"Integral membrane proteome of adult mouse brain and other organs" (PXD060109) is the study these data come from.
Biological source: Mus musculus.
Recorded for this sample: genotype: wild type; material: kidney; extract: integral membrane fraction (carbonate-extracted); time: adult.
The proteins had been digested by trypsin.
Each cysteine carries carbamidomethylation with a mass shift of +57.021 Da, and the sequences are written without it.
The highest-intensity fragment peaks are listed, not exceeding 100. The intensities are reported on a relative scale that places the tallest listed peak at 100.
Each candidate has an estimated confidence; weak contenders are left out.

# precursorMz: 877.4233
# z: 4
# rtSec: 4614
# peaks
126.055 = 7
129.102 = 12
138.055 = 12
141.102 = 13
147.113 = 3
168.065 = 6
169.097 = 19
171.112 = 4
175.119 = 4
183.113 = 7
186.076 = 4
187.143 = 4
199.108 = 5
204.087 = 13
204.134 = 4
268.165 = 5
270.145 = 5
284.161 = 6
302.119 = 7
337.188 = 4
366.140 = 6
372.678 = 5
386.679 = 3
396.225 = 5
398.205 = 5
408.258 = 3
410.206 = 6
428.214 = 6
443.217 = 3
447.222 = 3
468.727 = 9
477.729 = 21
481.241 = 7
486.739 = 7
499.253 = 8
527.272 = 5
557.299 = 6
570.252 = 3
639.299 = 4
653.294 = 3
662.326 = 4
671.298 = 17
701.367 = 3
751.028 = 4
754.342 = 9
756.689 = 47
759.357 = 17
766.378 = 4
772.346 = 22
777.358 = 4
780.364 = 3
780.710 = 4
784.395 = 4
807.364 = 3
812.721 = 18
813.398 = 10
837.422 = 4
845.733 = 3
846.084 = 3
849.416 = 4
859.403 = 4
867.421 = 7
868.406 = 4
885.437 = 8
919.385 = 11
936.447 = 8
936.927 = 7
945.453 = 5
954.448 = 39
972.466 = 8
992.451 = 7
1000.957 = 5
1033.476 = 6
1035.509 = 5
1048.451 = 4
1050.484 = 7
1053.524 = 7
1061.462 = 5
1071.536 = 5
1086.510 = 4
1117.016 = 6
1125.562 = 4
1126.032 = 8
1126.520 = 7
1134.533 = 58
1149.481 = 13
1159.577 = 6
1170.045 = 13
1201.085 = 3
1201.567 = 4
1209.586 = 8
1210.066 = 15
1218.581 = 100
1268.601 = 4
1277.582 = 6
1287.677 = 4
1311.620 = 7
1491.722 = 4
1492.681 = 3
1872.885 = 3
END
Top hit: TPASAAGDTLSVPAPAVQHEDTIKTECPNTNEGK
Reliability: very strong
Formula: C146H236N42O56S; Monoisotopic mass: 3505.6631 Da; Explained intensity: 71%; Backbone bonds with an ion: 24 of 33; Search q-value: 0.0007
Assignments: y1-H2O at 129.102, int PA-CO at 141.102, y1 at 147.113, int PA at 169.097, a2 at 171.112, b2 at 199.108, y2 at 204.134, int VPA at 268.165, b3 at 270.145, int SVP at 284.161, int PAPA at 337.188, int PAVQ at 396.225, int PASAA at 398.205, b5-H2O at 410.206, b5 at 428.214, y4 at 447.222, b6-H2O at 481.241, b6 at 499.253, y11++ at 639.299, b8-H2O at 653.294, int PAVQHE at 662.326, b8 at 671.298, b9-H2O at 754.342, y20+++ at 756.689, y7 at 759.357, b9 at 772.346, y21+++ at 780.364, y22+++ at 812.721, y23+++ at 845.733, y15-H2O++ at 859.403, b10-H2O at 867.421, y15++ at 868.406, b10 at 885.437, y8 at 919.385, y16++ at 936.927, b11-H2O at 954.448, b11 at 972.466, y17-NH3++ at 992.451, y17++ at 1000.957, y9 at 1048.451, y18++ at 1050.484, b12-H2O at 1053.524, b12 at 1071.536, y20-NH3++ at 1126.032, y20++ at 1134.533, y10 at 1149.481, y21++ at 1170.045, y22-H2O++ at 1209.586, y22-NH3++ at 1210.066, y22++ at 1218.581, y11 at 1277.582, y24++ at 1311.620, y13 at 1491.722